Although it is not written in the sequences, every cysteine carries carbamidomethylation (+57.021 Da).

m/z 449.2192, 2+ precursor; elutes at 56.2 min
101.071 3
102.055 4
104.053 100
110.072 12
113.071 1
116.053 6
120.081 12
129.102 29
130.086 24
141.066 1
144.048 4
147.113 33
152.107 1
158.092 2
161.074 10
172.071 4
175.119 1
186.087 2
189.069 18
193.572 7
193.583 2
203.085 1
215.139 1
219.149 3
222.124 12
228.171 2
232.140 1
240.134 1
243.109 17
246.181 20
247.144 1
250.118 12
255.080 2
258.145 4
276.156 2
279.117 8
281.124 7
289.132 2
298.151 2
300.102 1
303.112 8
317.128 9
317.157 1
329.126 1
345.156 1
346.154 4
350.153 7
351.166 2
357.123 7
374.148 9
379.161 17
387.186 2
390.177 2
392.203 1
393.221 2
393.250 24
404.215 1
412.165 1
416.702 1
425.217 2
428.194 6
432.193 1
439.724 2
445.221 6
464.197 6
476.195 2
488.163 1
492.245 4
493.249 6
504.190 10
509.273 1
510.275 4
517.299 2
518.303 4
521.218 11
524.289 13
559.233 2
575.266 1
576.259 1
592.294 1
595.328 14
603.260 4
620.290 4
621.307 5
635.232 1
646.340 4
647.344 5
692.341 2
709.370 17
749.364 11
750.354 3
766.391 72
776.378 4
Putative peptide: MGNAMFVK (very strong, 99%)
Matched intensity: 69%
Bond coverage: 7 of 7
Protein match: Alpha-1-antichymotrypsin (SERPINA3, P01011)
Position in protein: 137-144
Species: Homo sapiens
Observed mass: 896.424 Da
Residues the ladder does not order: none
Fragment assignments:
imm(M) 104.053
imm(F) 120.081
y1-H2O+ 129.102
y1-NH3+ 130.086
y1+ 147.113
int. NA-CO 158.092
a2+ 161.074
int. GN 172.071
int. NA 186.087
b2+ 189.069
int. AM 203.085
int. FV-CO 219.149
y2-H2O+ 228.171
int. GNA 243.109
y2+ 246.181
int. FV 247.144
int. MF 279.117
b3+ 303.112
int. NAM 317.128
a4+ 346.154
int. AMF 350.153
b4-NH3+ 357.123
b4+ 374.148
y3+ 393.250
int. NAMF 464.197
b5-NH3+ 488.163
y4+ 524.289
y5+ 595.328
b6-NH3+ 635.232
y6-NH3+ 692.341
y6+ 709.370
y7-NH3+ 749.364
y7+ 766.391

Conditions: The sample was prepared from Homo sapiens. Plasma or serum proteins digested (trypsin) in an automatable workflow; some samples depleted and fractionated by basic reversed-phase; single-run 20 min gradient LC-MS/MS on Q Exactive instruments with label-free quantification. Sample details: extract: depleted plasma, basic reversed-phase peptide fraction; fraction: 1. Peptide fragmentation: HCD.